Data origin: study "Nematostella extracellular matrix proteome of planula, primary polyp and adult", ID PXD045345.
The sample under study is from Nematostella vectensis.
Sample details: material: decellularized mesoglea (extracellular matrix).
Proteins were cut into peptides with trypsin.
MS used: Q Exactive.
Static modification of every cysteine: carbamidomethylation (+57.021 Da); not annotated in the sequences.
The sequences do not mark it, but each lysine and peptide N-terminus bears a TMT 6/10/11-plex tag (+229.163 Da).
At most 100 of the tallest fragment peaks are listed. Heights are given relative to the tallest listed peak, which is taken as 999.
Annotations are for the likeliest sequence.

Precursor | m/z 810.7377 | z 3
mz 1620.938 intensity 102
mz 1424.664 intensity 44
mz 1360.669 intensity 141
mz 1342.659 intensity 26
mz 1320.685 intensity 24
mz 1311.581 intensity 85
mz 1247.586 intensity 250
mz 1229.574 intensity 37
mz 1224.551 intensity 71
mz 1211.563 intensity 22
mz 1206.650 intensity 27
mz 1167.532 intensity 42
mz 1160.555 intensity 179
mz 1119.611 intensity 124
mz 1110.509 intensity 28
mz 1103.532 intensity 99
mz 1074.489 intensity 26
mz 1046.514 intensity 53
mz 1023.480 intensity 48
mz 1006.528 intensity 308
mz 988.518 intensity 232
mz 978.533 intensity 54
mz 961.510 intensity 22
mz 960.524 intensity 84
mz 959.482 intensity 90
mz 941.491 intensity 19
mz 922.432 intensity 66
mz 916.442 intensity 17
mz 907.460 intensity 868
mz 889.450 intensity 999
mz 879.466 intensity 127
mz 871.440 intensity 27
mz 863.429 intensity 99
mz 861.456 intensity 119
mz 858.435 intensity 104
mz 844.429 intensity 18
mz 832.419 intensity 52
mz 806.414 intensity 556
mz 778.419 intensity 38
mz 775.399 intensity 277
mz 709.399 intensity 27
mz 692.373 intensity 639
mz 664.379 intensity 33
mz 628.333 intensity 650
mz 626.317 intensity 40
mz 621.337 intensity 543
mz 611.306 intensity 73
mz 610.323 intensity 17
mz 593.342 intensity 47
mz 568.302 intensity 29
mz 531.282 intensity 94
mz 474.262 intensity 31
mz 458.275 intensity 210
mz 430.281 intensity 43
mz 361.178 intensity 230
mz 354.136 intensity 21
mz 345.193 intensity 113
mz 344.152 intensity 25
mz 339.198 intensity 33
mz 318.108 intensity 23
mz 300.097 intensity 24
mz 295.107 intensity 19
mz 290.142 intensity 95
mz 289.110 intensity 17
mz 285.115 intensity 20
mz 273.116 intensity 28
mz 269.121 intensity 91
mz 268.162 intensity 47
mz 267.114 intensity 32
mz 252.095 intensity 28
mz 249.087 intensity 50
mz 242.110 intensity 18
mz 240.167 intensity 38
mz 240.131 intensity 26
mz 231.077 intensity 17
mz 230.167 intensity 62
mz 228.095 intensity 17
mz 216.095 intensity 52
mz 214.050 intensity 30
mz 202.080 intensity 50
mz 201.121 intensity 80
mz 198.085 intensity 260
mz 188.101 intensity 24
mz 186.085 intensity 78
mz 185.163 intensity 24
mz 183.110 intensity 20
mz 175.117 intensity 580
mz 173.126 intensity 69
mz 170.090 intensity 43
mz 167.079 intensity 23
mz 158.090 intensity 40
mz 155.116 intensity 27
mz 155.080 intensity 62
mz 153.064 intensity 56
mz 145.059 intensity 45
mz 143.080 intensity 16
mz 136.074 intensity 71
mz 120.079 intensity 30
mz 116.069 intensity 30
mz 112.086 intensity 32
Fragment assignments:
- 175.117: y1 +R
- 290.142: y2 +D
- 361.178: y3 +A
- 474.262: y4 +I
- 531.282: y5 +G
- 628.333: y6 +P
- 775.399: y7 +F
- 922.432: y8 +M(ox)
- 1023.480: y9 +T
- 1110.509: y10 +S
- 1167.532: y11 +G
- 1224.551: y12 +G
- 1311.581: y13 +S
- 1424.664: y14 +L
- 345.193: b1 +D
- 458.275: b2 +L
- 621.337: b3 +Y
- 692.373: b4 +A
- 806.414: b5 +N
- 907.460: b6 +T
- 1006.528: b7 +V
- 1119.611: b8 +L
- 1206.650: b9 +S
- 1320.685: b11 +GG
- 158.090: y1-NH3
- 273.116: y2-NH3
- 344.152: y3-NH3
- 610.323: y6-H2O
- 611.306: y6-NH3
- 858.435: y8-CH4SO
- 959.482: y9-CH4SO
- 1046.514: y10-CH4SO
- 1103.532: y11-CH4SO
- 1160.555: y12-CH4SO
- 1247.586: y13-CH4SO
- 1360.669: y14-CH4SO
- 889.450: b6-H2O
- 988.518: b7-H2O
- 430.281: a2
- 593.342: a3
- 664.379: a4
- 778.419: a5
- 879.466: a6
- 978.533: a7
- 145.059: int(SG)
- 155.080: int(PG)
- 173.126: int(TV-CO)
- 183.110: int(TV-H2O)
- 186.085: int(AN)
- 188.101: int(NT-CO)
- 198.085: int(NT-H2O)
- 201.121: int(TV)
- 202.080: int(SGG)
- 216.095: int(NT)
- 231.077: int(TM(ox)-H2O)
- 249.087: int(TM(ox))
- 267.114: int(M(ox)F-CO)
- 268.162: int(PGI)
- 289.110: int(SGGS)
- 295.107: int(M(ox)F)
- 339.198: int(PGIA)
- 112.086: immonium R-NH3
- 120.079: immonium F
- 136.074: immonium Y
- 230.167: whole tag
First choice: DLYANTVLSGGSTM(ox)FPGIADR (75%) / DLYANTVLSGGSTMYPGIADR (20%)
Another sequence also explains some of the peaks.
Observed mass: 2429.191 Da